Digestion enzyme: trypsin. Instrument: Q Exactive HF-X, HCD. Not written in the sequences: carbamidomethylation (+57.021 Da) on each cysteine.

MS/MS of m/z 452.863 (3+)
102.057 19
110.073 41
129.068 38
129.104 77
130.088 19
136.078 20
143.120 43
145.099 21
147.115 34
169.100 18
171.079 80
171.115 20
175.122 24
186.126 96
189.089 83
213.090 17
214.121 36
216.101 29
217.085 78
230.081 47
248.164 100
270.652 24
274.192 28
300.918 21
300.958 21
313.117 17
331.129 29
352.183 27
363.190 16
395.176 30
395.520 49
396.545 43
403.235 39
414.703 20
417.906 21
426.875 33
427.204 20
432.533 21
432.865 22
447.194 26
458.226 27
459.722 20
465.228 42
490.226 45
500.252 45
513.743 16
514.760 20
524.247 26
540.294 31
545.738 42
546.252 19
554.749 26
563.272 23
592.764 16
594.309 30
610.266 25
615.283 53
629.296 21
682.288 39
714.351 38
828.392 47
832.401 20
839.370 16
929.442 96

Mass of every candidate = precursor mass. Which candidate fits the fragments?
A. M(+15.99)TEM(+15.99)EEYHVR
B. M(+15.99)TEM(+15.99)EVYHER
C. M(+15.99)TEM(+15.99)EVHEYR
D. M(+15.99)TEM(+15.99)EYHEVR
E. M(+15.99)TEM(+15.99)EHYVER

Choose D, M(+15.99)TEM(+15.99)EYHEVR. Per candidate, the matched b and y ions number 6 for A, 5 for B, 5 for C, 9 for D and 6 for E.

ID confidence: 0.99
Fragment matches:
ion	m/z
imm(E)	102.057
imm(H)	110.073
imm(Y)	136.078
y_1	175.122
y_4++	270.652
y_2	274.192
y_5++	352.183
y_3	403.235
parent-NH3+++	447.194
y_7-CH4SO++	458.226
y_7++	490.226
y_4	540.294
y_8-H2O++	545.738
y_8++	554.749
y_6	832.401